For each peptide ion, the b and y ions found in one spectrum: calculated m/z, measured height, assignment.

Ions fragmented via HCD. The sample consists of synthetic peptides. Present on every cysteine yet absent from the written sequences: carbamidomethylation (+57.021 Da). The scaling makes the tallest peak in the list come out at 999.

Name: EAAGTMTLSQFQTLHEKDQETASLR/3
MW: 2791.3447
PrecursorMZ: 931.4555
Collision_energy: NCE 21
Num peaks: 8
919.448 599 y8
965.984 200 y16^2+
1009.500 999 y17^2+
1066.043 400 y18^2+
1116.566 799 y19^2+
1182.087 599 y20^2+
1261.121 400 y22^2+
1296.640 200 y23^2+

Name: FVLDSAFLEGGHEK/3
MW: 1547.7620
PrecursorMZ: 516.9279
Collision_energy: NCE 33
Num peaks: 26
147.113 80 y1
247.144 519 b2
264.132 40 y5^2+
276.155 100 y2
328.654 20 y6^2+
360.228 20 b3
385.196 80 y7^2+
413.214 130 y3
458.730 130 y8^2+
470.236 100 y4
475.255 40 b4
494.248 90 y9^2+
527.257 799 y5
537.764 170 y10^2+
562.287 30 b5
595.278 140 y11^2+
633.324 100 b6
651.820 220 y12^2+
656.300 999 y6
701.354 30 y13^2+
769.384 919 y7
780.393 60 b7
916.452 679 y8
987.489 170 y9
1074.521 280 y10
1189.548 230 y11

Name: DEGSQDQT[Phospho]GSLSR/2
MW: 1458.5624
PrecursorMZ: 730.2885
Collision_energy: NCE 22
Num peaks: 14
175.119 140 y1
245.077 150 b2
262.151 240 y2
302.098 140 b3
375.235 230 y3
389.130 210 b4
519.289 250 y5
536.227 170 y9^2+
579.743 100 y10^2+
608.254 999 y11^2+
672.775 270 y12^2+
700.303 240 y6
943.388 480 y8
1071.447 140 y9

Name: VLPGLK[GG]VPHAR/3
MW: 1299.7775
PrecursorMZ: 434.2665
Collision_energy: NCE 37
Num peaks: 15
175.119 130 y1
192.111 20 y3^2+
213.160 60 b2
240.638 80 y4^2+
246.156 110 y2
383.215 150 y3
411.241 40 y6^2+
467.783 30 y7^2+
480.268 999 y4
496.293 20 y8^2+
544.820 70 y9^2+
579.336 300 y5
821.474 140 y6
934.558 40 y7
991.580 130 y8